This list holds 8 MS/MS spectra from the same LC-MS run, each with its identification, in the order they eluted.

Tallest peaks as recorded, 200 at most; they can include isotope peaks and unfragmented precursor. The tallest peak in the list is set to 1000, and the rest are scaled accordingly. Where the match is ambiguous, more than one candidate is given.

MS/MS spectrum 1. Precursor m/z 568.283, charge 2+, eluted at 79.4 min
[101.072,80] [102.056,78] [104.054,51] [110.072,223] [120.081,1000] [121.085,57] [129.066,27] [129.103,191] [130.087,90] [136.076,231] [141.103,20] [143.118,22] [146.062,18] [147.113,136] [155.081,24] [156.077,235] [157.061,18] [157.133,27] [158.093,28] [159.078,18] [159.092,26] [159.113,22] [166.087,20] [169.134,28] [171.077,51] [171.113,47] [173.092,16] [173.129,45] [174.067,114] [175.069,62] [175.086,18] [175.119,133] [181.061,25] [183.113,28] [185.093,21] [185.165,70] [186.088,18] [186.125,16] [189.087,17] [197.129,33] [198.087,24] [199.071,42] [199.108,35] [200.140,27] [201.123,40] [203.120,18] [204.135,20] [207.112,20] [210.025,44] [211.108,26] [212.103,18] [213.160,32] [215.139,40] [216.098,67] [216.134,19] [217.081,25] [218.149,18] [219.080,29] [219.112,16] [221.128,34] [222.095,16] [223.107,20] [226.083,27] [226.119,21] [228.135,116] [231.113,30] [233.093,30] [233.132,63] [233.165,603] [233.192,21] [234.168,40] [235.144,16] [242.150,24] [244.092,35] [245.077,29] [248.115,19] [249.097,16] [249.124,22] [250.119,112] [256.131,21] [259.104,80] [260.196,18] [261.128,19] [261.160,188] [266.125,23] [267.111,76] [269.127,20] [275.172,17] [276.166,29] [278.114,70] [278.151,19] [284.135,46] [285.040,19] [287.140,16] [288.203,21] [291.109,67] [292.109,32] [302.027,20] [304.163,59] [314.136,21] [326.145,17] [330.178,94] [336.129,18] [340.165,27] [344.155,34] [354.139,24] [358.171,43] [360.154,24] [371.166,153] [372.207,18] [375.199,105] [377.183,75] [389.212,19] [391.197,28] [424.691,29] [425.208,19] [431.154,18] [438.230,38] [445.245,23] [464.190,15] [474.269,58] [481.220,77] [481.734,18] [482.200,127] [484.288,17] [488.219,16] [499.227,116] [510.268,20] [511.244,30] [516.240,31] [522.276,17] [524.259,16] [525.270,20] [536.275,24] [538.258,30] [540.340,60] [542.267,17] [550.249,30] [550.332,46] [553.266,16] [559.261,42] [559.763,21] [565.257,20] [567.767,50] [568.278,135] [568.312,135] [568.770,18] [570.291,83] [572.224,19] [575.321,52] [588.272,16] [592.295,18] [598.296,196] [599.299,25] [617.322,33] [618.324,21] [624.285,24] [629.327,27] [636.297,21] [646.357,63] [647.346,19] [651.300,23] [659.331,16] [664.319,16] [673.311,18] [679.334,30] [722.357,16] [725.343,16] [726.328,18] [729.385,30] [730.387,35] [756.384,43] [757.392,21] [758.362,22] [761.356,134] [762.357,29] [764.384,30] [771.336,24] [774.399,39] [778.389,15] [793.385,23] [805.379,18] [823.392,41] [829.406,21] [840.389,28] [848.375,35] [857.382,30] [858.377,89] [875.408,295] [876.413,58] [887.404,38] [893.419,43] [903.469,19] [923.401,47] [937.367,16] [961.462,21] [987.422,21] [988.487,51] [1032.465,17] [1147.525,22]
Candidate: FLNYVQSQH
Reliability: very high
Chemical formula: C52H74N14O15
Calculated mass: 1134.5458 Da
Cleavages seen: 8 of 8
Species: Homo sapiens
Termini: one end was not made by the enzyme
Residues whose order the peaks leave open: none
Labelled peaks: 156.077 y1+; 284.135 y2+; 371.166 y3+; 499.227 y4+; 250.119 y4++; 598.296 y5+; 761.356 y6+; 875.408 y7+; 988.487 y8+; 261.160 b2+; 375.199 b3+; 538.258 b4+; 266.125 y2-H2O+; 267.111 y2-NH3+; 354.139 y3-NH3+; 481.220 y4-H2O+; 482.200 y4-NH3+; 857.382 y7-H2O+; 858.377 y7-NH3+; 358.171 b3-NH3+; 233.165 a2+; 510.268 a4+; 568.278 prec++; 198.087 int. QS-H2O; 200.140 int. LN-CO; 216.098 int. QS; 228.135 int. LN; 278.114 int. NY; 326.145 int. QSQ-H2O; 344.155 int. QSQ; 377.183 int. NYV; 391.197 int. LNY; 101.072 immonium Q; 110.072 immonium H; 120.081 immonium F; 136.076 immonium Y; 121.085 immonium F iso1; 234.168 a2+ iso1; 599.299 y5+ iso1; 762.357 y6+ iso1; 876.413 y7+ iso1

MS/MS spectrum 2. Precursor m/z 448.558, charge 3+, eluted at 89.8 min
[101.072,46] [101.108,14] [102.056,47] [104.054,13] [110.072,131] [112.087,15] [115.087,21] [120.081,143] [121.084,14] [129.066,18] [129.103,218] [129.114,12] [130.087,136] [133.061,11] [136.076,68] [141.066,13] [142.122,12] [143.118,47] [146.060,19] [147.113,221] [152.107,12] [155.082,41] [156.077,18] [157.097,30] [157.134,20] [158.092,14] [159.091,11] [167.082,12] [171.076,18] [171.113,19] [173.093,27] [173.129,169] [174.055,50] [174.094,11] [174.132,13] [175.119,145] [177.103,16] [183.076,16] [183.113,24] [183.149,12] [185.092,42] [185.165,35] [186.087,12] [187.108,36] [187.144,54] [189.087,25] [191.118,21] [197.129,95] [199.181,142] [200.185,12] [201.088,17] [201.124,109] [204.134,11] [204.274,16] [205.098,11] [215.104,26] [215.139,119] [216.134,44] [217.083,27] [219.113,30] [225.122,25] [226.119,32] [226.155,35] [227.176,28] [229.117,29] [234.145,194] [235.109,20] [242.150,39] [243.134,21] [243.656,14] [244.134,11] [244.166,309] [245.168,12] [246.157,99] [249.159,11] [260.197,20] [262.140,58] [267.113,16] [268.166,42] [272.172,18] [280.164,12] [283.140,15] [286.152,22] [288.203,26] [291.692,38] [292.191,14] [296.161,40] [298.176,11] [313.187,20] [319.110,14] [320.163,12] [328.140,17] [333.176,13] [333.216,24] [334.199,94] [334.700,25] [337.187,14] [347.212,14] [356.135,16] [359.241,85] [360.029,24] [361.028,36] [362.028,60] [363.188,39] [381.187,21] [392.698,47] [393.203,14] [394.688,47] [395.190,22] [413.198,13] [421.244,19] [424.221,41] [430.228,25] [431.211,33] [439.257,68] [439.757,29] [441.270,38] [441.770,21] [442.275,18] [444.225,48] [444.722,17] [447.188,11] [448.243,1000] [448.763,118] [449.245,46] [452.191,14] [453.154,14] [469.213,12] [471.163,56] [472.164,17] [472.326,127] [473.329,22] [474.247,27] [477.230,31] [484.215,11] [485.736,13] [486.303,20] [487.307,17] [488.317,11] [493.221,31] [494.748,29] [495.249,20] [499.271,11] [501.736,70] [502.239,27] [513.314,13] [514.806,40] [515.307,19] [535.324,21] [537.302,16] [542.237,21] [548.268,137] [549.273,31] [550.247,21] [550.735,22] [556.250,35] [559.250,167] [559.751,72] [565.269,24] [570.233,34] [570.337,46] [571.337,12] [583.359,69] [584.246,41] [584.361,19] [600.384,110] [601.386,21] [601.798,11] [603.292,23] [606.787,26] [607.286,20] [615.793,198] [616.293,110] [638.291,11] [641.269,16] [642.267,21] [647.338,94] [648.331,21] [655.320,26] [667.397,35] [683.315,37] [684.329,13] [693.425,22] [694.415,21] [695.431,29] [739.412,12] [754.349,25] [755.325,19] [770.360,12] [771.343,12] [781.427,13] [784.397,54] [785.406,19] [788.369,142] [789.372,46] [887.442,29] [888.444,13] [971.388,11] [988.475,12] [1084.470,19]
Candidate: ILDW(diox)HVANTDK
Reliability: high
Chemical formula: C59H90N16O20
Calculated mass: 1342.6517 Da
Cleavages seen: 10 of 10
Species: Homo sapiens
Residues whose order the peaks leave open: none
Labelled peaks: 147.113 y1+; 262.140 y2+; 363.188 y3+; 477.230 y4+; 548.268 y5+; 647.338 y6+; 784.397 y7+; 392.698 y7++; 501.736 y8++; 559.250 y9++; 615.793 y10++; 227.176 b2+; 129.103 y1-H2O+; 130.087 y1-NH3+; 173.093 y3-H2O++; 493.221 y8-NH3++; 550.247 y9-H2O++; 550.735 y9-NH3++; 606.787 y10-H2O++; 199.181 a2+; 447.188 int. LDW(diox); 471.163 int. DW(diox)H; 570.233 int. DW(diox)HV; 584.246 int. LDW(diox)H; 101.108 immonium K; 110.072 immonium H; 159.091 immonium W; 200.185 a2+ iso1; 393.203 y7++ iso1; 472.164 int. DW(diox)H iso1; 502.239 y8++ iso1; 549.273 y5+ iso1; 559.751 y9++ iso1; 607.286 y10-H2O++ iso1; 616.293 y10++ iso1; 785.406 y7+ iso1

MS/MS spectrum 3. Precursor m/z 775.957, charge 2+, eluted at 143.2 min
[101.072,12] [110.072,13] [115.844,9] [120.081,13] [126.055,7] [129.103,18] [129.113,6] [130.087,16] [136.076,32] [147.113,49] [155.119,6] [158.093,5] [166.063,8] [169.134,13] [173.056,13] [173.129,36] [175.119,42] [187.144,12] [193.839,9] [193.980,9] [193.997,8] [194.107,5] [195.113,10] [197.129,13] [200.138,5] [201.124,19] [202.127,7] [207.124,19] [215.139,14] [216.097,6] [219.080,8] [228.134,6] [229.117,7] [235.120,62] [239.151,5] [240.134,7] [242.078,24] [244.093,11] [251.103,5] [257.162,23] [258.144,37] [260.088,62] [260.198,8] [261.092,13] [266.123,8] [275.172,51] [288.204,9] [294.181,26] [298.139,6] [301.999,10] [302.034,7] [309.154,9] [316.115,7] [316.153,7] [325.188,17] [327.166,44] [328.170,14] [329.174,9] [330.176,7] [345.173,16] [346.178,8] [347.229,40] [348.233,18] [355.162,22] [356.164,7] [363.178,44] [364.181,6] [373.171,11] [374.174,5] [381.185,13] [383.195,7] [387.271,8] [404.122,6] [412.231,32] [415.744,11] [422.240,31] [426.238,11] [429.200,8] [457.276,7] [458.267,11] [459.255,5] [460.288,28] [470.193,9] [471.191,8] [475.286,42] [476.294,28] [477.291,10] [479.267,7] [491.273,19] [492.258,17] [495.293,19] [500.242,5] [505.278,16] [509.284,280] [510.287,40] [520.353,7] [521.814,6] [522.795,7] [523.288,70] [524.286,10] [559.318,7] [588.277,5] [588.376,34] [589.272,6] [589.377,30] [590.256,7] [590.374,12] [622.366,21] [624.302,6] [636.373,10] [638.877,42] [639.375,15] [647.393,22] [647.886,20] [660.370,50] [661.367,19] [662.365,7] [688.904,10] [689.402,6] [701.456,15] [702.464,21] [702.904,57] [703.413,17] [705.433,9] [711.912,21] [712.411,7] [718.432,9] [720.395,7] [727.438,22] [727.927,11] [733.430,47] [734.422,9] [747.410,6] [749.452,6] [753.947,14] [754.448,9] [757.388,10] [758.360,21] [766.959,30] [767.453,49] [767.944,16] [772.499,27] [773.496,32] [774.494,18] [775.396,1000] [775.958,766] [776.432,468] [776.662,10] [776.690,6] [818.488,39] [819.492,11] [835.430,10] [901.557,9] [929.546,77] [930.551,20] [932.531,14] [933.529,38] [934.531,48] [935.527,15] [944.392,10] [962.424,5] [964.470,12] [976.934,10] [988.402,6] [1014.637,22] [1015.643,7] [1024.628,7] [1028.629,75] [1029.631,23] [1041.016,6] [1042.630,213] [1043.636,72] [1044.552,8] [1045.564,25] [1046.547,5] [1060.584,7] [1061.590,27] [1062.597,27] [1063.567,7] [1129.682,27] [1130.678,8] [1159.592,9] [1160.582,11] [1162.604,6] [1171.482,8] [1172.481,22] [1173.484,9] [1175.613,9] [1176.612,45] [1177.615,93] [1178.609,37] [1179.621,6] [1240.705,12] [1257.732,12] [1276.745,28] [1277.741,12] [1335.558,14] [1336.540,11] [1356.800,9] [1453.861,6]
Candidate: PPVQTPLPVIPHQK
Reliability: very high
Chemical formula: C73H119N19O18
Calculated mass: 1549.8980 Da
Cleavages seen: 11 of 13
Species: Homo sapiens
Termini: one end was not made by the enzyme
Residues whose order the peaks leave open: P6-L7, P8-V9
Labelled peaks: 147.113 y1+; 275.172 y2+; 412.231 y3+; 509.284 y4+; 622.366 y5+; 818.488 y7+; 1028.629 y9+; 1129.682 y10+; 1257.732 y11+; 1356.800 y12+; 1453.861 y13+; 727.438 y13++; 195.113 b2+; 294.181 b3+; 422.240 b4+; 523.288 b5+; 733.430 b7+; 929.546 b9+; 1042.630 b10+; 1276.745 b12+; 638.877 b12++; 702.904 b13++; 129.103 y1-H2O+; 130.087 y1-NH3+; 257.162 y2-H2O+; 258.144 y2-NH3+; 491.273 y4-H2O+; 492.258 y4-NH3+; 1240.705 y11-NH3+; 718.432 y13-H2O++; 505.278 b5-H2O+; 1024.628 b10-H2O+; 495.293 a5+; 705.433 a7+; 901.557 a9+; 1014.637 a10+; 766.959 prec-H2O++; 775.958 prec++; 169.134 int. PV-CO; 197.129 int. PV; 200.138 int. VQ-CO; 207.124 int. PH-CO; 228.134 int. VQ; 235.120 int. PH; 266.123 int. HQ; 309.154 int. QTP-H2O; 325.188 int. PVQ; 327.166 int. QTP; 363.178 int. PHQ; 426.238 int. PVQT; 520.353 int. PLPVI; 636.373 int. PVQTPL; 101.072 immonium Q; 110.072 immonium H; 328.170 int. QTP iso1; 364.181 int. PHQ iso1; 510.287 y4+ iso1; 524.286 b5+ iso1; 639.375 b12++ iso1; 767.453 prec-H2O++ iso1; 819.492 y7+ iso1; 930.551 b9+ iso1; 1015.643 a10+ iso1; 1029.631 y9+ iso1; 1043.636 b10+ iso1; 1130.678 y10+ iso1; 1277.741 b12+ iso1

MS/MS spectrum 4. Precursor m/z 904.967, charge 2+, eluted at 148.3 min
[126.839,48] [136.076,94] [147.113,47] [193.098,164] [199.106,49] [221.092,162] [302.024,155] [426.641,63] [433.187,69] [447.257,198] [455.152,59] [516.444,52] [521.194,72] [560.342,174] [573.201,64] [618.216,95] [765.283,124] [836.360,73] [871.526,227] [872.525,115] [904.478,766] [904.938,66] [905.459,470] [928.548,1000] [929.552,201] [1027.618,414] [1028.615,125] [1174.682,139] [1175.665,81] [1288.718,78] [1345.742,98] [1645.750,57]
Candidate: GYENGNFVGPTIISNVK
Reliability: very high
Chemical formula: C81H125N21O26
Calculated mass: 1807.9105 Da
Cleavages seen: 10 of 16
Species: Homo sapiens
Residues whose order the peaks leave open: G1-Y2, E3-N4, P10-I12, S14-V16
Labelled peaks: 147.113 y1+; 447.257 y4+; 560.342 y5+; 871.526 y8+; 928.548 y9+; 1027.618 y10+; 1174.682 y11+; 1288.718 y12+; 1345.742 y13+; 221.092 b2+; 521.194 b5+; 618.216 b6-NH3+; 765.283 b7-NH3+; 193.098 a2+; 199.106 int. PT; 433.187 int. NGNF; 136.076 immonium Y; 872.525 y8+ iso1; 929.552 y9+ iso1; 1028.615 y10+ iso1

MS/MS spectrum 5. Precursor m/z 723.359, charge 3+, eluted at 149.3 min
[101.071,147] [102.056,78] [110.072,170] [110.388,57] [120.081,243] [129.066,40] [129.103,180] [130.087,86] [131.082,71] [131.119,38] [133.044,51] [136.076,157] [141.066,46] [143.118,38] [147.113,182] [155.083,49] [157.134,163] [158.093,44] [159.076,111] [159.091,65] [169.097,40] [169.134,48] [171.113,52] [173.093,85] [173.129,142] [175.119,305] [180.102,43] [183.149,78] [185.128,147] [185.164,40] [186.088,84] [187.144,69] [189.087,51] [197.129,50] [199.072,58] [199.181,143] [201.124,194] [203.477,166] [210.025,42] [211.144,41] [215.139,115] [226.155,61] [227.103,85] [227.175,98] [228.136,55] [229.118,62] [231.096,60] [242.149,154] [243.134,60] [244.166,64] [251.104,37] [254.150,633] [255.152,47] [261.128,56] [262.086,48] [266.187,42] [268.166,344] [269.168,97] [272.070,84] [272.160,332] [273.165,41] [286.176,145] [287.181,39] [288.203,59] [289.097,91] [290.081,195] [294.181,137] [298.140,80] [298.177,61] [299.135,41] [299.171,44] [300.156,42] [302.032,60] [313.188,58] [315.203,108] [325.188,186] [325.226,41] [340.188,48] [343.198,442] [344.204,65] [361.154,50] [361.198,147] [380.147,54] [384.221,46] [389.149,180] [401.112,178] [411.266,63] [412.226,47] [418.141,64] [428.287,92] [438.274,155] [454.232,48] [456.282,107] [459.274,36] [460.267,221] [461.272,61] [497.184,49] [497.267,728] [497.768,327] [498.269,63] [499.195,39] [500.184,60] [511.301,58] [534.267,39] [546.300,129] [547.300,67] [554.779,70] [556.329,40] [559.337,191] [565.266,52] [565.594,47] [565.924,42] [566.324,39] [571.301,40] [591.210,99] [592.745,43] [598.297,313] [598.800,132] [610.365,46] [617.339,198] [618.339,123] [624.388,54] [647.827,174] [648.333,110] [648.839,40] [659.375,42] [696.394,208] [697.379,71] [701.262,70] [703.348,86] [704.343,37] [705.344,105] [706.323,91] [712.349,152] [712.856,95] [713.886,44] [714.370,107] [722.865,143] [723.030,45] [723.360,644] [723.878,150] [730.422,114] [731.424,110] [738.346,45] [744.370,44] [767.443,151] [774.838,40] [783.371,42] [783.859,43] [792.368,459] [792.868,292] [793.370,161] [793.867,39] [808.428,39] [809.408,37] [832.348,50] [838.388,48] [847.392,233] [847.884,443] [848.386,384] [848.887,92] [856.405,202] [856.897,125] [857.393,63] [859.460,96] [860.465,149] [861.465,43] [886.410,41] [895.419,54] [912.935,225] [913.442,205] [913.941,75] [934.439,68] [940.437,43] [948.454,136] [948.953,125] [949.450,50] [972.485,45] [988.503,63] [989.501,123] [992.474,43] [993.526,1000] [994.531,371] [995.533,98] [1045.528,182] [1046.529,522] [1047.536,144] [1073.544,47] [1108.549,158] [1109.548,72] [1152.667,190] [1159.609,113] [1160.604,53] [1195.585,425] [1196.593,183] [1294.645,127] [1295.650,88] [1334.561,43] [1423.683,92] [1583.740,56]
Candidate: GTLALQC(cam)EVSDPEAHVVWR picked at isotope +1
Reliability: very high
Chemical formula: C94H147N27O30S
Calculated mass: 2166.0528 Da
Cleavages seen: 16 of 18
Species: Homo sapiens
Residues whose order the peaks leave open: G1-T2, P12-E13
Labelled peaks: 175.119 y1+; 361.198 y2+; 460.267 y3+; 559.337 y4+; 696.394 y5+; 384.221 y6++; 993.526 y8+; 497.267 y8++; 1108.549 y9+; 554.779 y9++; 1195.585 y10+; 598.297 y10++; 1294.645 y11+; 647.827 y11++; 1423.683 y12+; 712.349 y12++; 1583.740 y13+; 792.368 y13++; 856.405 y14++; 912.935 y15++; 948.454 y16++; 159.076 b2+; 272.160 b3+; 343.198 b4+; 456.282 b5+; 744.370 b7+; 972.485 b9+; 158.093 y1-NH3+; 340.188 y5-NH3++; 703.348 y12-H2O++; 783.371 y13-H2O++; 783.859 y13-NH3++; 847.392 y14-H2O++; 847.884 y14-NH3++; 1046.529 y18-H2O++; 141.066 b2-H2O+; 254.150 b3-H2O+; 325.188 b4-H2O+; 438.274 b5-H2O+; 566.324 b6-H2O+; 895.419 b17-NH3++; 131.082 a2+; 244.166 a3+; 315.203 a4+; 428.287 a5+; 723.030 prec+++; 157.134 int. LA-CO; 185.128 int. LA; 187.144 int. TL-CO; 197.129 int. TL-H2O; 201.124 int. EV-CO; 215.139 int. TL; 227.103 int. PE; 229.118 int. EV; 242.149 int. LQ; 262.086 int. C(cam)E-CO; 268.166 int. TLA-H2O; 272.070 int. C(cam)E-H2O; 286.176 int. TLA; 289.097 int. QC(cam); 290.081 int. C(cam)E; 298.140 int. PEA; 313.188 int. ALQ; 389.149 int. C(cam)EV; 418.141 int. QC(cam)E; 534.267 int. PEAHV; 101.071 immonium Q; 102.056 immonium E; 110.072 immonium H; 133.044 immonium C(cam); 159.091 immonium W; 255.152 b3-H2O+ iso1; 269.168 int. TLA-H2O iso1; 273.165 b3+ iso1; 287.181 int. TLA iso1; 344.204 b4+ iso1; 461.272 y3+ iso1; 497.768 y8++ iso1; 498.269 y8++ iso2; 598.800 y10++ iso1; 648.333 y11++ iso1; 648.839 y11++ iso2; 712.856 y12++ iso1; 723.360 prec+++ iso1; 792.868 y13++ iso1; 793.370 y13++ iso2; 793.867 y13++ iso3; 848.386 y14-NH3++ iso1; 848.887 y14-NH3++ iso2; 913.442 y15++ iso1; 913.941 y15++ iso2; 948.953 y16++ iso1; 949.450 y16++ iso2; 994.531 y8+ iso1; 995.533 y8+ iso2; 1109.548 y9+ iso1; 1196.593 y10+ iso1; 1295.650 y11+ iso1

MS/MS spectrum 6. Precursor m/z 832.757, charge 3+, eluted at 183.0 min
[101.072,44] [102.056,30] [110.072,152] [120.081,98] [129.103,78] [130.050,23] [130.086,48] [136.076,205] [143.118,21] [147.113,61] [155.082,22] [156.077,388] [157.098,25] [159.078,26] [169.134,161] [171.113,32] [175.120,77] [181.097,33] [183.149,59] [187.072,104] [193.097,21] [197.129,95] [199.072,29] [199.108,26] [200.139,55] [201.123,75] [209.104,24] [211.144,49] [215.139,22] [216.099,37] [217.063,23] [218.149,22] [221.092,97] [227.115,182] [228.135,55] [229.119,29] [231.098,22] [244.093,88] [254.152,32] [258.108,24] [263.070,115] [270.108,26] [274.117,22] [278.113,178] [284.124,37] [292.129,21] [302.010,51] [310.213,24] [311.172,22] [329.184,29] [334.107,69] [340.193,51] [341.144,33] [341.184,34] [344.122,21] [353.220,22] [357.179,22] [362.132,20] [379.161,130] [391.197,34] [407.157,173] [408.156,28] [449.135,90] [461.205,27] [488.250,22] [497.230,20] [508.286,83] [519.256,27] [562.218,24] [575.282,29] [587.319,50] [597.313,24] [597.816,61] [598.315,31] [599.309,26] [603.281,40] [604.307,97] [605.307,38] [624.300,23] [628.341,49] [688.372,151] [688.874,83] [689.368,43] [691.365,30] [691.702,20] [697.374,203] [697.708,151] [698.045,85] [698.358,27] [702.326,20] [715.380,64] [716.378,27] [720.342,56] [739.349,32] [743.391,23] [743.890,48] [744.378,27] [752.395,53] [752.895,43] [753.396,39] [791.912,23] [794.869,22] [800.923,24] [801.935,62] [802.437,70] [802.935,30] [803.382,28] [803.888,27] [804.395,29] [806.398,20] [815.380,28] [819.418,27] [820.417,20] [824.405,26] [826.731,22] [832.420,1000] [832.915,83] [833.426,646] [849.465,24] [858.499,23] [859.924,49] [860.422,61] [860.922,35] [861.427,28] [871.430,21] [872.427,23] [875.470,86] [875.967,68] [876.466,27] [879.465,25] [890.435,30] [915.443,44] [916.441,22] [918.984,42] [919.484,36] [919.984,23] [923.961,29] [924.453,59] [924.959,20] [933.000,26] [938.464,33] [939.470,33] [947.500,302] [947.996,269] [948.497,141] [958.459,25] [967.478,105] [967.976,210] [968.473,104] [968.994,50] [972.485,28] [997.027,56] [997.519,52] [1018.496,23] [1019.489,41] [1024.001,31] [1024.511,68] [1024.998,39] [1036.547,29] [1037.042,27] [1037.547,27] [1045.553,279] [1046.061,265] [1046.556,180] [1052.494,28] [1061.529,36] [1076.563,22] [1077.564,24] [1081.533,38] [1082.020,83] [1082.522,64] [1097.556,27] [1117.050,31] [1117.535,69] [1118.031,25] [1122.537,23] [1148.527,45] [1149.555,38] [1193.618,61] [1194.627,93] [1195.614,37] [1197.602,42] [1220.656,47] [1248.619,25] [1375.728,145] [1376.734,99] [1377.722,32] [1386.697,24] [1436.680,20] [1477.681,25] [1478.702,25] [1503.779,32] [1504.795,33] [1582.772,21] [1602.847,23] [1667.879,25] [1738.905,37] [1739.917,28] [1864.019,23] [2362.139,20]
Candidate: YGGEPVGSFVQPC(cam)LRPLMPAIAH
Reliability: very high
Chemical formula: C113H174N30O30S2
Calculated mass: 2495.2454 Da
Cleavages seen: 15 of 22
Species: Homo sapiens
Termini: one end was not made by the enzyme
Residues whose order the peaks leave open: Y1-G2, P12-R15, P16-M18, P19-A20
Labelled peaks: 156.077 y1+; 227.115 y2+; 340.193 y3+; 508.286 y5+; 849.465 y8+; 1375.728 y12+; 688.372 y12++; 1503.779 y13+; 752.395 y13++; 1602.847 y14+; 801.935 y14++; 875.470 y15++; 918.984 y16++; 947.500 y17++; 997.027 y18++; 1045.553 y19++; 221.092 b2+; 278.113 b3+; 407.157 b4+; 603.281 b6+; 824.405 b15++; 209.104 y2-H2O+; 743.890 y13-NH3++; 1036.547 y19-H2O++; 193.097 a2+; 379.161 a4+; 575.282 a6+; 129.103 int. VG-CO; 157.098 int. VG; 159.078 int. GE-CO; 169.134 int. PV-CO; 183.149 int. PL-CO; 187.072 int. GE; 197.129 int. PV; 200.139 int. VQ-CO; 211.144 int. PL; 228.135 int. VQ; 244.093 int. GGE; 254.152 int. PVG; 274.117 int. GSF-H2O; 284.124 int. GEP; 292.129 int. GSF; 341.144 int. GGEP; 341.184 int. PVGS; 353.220 int. PAIA; 391.197 int. VGSF; 488.250 int. PVGSF; 587.319 int. PVGSFV; 101.072 immonium Q; 102.056 immonium E; 110.072 immonium H; 120.081 immonium F; 136.076 immonium Y; 408.156 b4+ iso1; 688.874 y12++ iso1; 752.895 y13++ iso1; 753.396 y13++ iso2; 802.437 y14++ iso1; 802.935 y14++ iso2; 875.967 y15++ iso1; 876.466 y15++ iso2; 919.484 y16++ iso1; 919.984 y16++ iso2; 947.996 y17++ iso1; 948.497 y17++ iso2; 1037.042 y19-H2O++ iso1; 1037.547 y19-H2O++ iso2; 1046.061 y19++ iso1; 1046.556 y19++ iso2; 1376.734 y12+ iso1; 1504.795 y13+ iso1

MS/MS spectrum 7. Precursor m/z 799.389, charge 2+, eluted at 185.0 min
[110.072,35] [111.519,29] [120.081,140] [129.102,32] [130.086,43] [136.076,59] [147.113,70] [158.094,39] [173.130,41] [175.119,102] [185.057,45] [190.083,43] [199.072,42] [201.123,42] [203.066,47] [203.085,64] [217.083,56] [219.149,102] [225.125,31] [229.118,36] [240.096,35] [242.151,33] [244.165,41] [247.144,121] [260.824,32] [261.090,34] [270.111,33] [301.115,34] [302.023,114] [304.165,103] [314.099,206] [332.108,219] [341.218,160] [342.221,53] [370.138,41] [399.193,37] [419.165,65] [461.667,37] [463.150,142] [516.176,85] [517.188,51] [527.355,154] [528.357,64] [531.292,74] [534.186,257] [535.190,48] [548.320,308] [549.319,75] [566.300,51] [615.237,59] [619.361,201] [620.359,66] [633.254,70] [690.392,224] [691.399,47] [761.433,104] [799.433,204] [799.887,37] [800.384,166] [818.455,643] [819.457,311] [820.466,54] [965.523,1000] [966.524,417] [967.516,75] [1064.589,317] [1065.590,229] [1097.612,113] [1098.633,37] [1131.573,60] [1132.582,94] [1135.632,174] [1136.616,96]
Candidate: DSEMAVFGAAAPYLR
Reliability: very high
Chemical formula: C71H108N18O22S
Calculated mass: 1596.7606 Da
Cleavages seen: 11 of 14
Species: Homo sapiens
Termini: one end was not made by the enzyme
Residues whose order the peaks leave open: D1-S2, P12-L14
Labelled peaks: 175.119 y1+; 548.320 y4+; 619.361 y5+; 690.392 y6+; 761.433 y7+; 818.455 y8+; 965.523 y9+; 1064.589 y10+; 1135.632 y11+; 203.066 b2+; 332.108 b3+; 463.150 b4+; 534.186 b5+; 633.254 b6+; 158.094 y1-NH3+; 531.292 y4-NH3+; 185.057 b2-H2O+; 314.099 b3-H2O+; 516.176 b5-H2O+; 615.237 b6-H2O+; 199.072 int. SE-H2O; 203.085 int. MA; 217.083 int. SE; 219.149 int. VF-CO; 247.144 int. VF; 261.090 int. EM; 304.165 int. VFG; 120.081 immonium F; 136.076 immonium Y; 535.190 b5+ iso1; 549.319 y4+ iso1; 620.359 y5+ iso1; 691.399 y6+ iso1; 819.457 y8+ iso1; 820.466 y8+ iso2; 966.524 y9+ iso1; 1065.590 y10+ iso1

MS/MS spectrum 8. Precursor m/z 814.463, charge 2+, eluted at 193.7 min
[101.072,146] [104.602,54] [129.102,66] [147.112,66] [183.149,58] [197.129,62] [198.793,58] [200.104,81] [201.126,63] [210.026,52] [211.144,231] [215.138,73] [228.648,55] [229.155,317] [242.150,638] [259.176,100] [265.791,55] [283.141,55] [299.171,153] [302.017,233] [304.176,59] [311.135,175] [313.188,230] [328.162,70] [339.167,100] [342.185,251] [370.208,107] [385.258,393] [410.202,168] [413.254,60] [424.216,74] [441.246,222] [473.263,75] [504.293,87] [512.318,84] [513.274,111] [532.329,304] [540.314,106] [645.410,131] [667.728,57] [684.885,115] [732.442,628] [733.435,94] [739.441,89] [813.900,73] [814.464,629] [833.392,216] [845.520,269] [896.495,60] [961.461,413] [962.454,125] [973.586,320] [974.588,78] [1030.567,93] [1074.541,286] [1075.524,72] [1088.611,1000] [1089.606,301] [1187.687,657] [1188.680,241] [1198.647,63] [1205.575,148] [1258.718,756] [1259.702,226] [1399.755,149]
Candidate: GALQAVDQLSLFRPL
Reliability: very high
Chemical formula: C74H122N20O21
Calculated mass: 1626.9093 Da
Cleavages seen: 11 of 14
Species: Homo sapiens
Termini: one end was not made by the enzyme
Residues whose order the peaks leave open: G1-L3, P14-L15
Labelled peaks: 229.155 y2+; 385.258 y3+; 532.329 y4+; 645.410 y5+; 732.442 y6+; 845.520 y7+; 973.586 y8+; 1088.611 y9+; 1187.687 y10+; 1258.718 y11+; 242.150 b3+; 370.208 b4+; 441.246 b5+; 540.314 b6+; 896.495 b9+; 1399.755 b13+; 211.144 y2-H2O+; 684.885 y12-H2O++; 424.216 b5-NH3+; 101.072 a2+; 413.254 a5+; 512.318 a6+; 814.464 prec++; 200.104 int. QA; 201.126 int. LS; 299.171 int. QAV; 304.176 int. FR; 313.188 int. ALQ; 504.293 int. SLFR; 974.588 y8+ iso1; 1089.606 y9+ iso1; 1188.680 y10+ iso1

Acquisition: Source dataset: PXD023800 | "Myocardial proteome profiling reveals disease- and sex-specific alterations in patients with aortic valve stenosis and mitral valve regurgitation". Derived from Homo sapiens. Sample conditions: run type: pooled QC; method: Q Exactive HF-X, label-free data-dependent acquisition, unfractionated. The digesting enzyme was trypsin. Fragmentation mode: HCD.